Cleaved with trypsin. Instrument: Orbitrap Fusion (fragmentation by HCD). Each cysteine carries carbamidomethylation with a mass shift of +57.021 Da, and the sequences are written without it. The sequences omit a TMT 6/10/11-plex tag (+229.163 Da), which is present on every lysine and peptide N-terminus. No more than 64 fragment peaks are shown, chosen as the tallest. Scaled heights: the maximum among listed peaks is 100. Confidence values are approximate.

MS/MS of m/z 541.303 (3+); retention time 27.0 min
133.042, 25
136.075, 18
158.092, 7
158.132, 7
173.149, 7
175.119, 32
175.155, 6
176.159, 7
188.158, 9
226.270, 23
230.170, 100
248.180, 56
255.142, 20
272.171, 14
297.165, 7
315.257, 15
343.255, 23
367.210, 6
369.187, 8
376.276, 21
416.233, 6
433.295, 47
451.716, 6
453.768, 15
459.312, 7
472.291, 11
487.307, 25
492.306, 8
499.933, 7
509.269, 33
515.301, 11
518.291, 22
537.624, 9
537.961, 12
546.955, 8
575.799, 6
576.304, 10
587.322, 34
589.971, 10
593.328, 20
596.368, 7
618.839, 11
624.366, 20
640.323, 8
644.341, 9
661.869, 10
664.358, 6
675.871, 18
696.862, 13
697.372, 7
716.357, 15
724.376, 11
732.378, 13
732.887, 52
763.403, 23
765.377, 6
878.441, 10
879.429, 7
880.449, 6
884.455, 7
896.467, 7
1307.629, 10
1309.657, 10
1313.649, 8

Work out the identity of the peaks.
175.119 (y1) | 272.171 (y2) | 453.768 (y5 2+) | 518.291 (y6 2+) | 575.799 (y7 2+) | 640.323 (y8 2+) | 343.255 (b1) | 472.291 (b2) | 587.322 (b3) | 716.357 (b4) | 879.429 (b5) | 618.839 (b6 2+) | 675.871 (b7 2+) | 158.092 (y1-NH3) | 255.142 (y2-NH3) | 369.187 (y3-NH3) | 315.257 (a1) | 136.075 (Imm-Y) | 230.170 (intact tag)

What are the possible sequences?
IEDEYKNPR
Match probability: 0.99